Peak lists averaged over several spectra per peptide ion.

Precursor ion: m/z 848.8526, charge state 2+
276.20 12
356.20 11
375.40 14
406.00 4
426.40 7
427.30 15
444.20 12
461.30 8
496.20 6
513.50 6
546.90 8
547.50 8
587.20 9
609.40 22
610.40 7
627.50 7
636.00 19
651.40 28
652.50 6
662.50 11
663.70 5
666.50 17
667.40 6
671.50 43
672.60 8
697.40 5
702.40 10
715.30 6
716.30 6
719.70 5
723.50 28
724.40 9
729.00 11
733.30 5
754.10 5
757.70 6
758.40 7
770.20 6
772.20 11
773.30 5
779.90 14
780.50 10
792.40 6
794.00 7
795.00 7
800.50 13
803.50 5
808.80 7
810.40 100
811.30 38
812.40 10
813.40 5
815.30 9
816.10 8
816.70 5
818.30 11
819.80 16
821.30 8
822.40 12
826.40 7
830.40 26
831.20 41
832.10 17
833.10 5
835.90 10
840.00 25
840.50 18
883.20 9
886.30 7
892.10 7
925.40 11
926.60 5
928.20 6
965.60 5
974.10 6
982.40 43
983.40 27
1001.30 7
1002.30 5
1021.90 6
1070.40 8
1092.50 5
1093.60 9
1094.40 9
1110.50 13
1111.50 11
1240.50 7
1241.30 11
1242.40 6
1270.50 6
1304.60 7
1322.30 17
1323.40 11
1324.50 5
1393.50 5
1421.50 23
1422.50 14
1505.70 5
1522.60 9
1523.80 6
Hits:
- Q[Gln->pyro-Glu]EDAC[Carbamidomethyl]QGDSGGPHVTR (firm, 99%)
Calculated mass: 1695.6907 Da
Share of listed intensity explained: 54%
Species: Rattus norvegicus
Order not shown by the fragments: Q1-E2, P12-H13
Peak annotations:
ion	m/z
y2	276.20
b3	356.20
y3	375.40
b4	427.30
b5	587.20
y5	609.40
y5 M+1	610.40
y12++	636.00
y6	666.50
y6 M+1	667.40
y13++	671.50
b6-H2O	697.40
b6	715.30
y7	723.50
y7 M+1	724.40
y14++	729.00
b7	772.20
b7 M+1	773.30
y8-H2O	792.40
y8	810.40
y8 M+1	811.30
p-H2O++	840.00
y9	925.40
y9 M+1	926.60
y10-NH3	965.60
y10	982.40
y10 M+1	983.40
b11-H2O	1070.40
y11-H2O	1092.50
y11-NH3	1093.60
y11	1110.50
y11 M+1	1111.50
y12	1270.50
b13-H2O	1304.60
b13	1322.30
b13 M+1	1323.40
b14	1421.50
b14 M+1	1422.50
b15-NH3	1505.70
b15	1522.60

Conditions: Material from Rattus norvegicus was analysed. MS/MS fragmentation: CID. MS2 resolution: low (0.5 m/z tolerance).